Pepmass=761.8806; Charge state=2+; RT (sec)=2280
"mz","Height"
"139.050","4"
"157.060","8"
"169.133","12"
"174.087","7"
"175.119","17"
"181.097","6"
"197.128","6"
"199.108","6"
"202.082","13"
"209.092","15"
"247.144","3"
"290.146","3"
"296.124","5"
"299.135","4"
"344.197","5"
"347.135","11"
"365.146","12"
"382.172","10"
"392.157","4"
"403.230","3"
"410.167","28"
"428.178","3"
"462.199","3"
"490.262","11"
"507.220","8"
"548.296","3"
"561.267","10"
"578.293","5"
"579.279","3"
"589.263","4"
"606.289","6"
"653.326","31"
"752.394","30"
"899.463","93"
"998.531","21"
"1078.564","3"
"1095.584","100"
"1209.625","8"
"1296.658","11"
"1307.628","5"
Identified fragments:
y1	175.119
y2	290.146
y3	403.230
y4	490.262
y5	653.326
y6	752.394
y7	899.463
y8	998.531
y9	1095.584
y9^2+	548.296
y10	1209.625
y11	1296.658
b4	428.178
y9-NH3	1078.564
b2-H2O	209.092
b3-H2O	296.124
b4-H2O	410.167
b5-H2O	507.220
b6-H2O	606.289
a2	199.108
internal PV-CO	169.133
internal SN-CO	174.087
internal PV	197.128
internal SN	202.082
internal VF	247.144
internal PSN	299.135
internal PVF	344.197
Leading candidate: EPSNPVFVYSLDR (99%)
Modified residues: none | Intensity explained: 84% | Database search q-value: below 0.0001 | Protein match: Uncharacterized protein (Fjoh_2068, A5FI74) | Protein positions: 682-694 | Residues the ladder does not order: E1-P2

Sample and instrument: Biological source: Flavobacterium johnsoniae UW101. Sample conditions: strain: UW101; extract: SDS-PAGE gel bands, trypsin digest. Enzymatic digestion was performed using trypsin. The mass spectrometer used for acquisition was Orbitrap Fusion Lumos.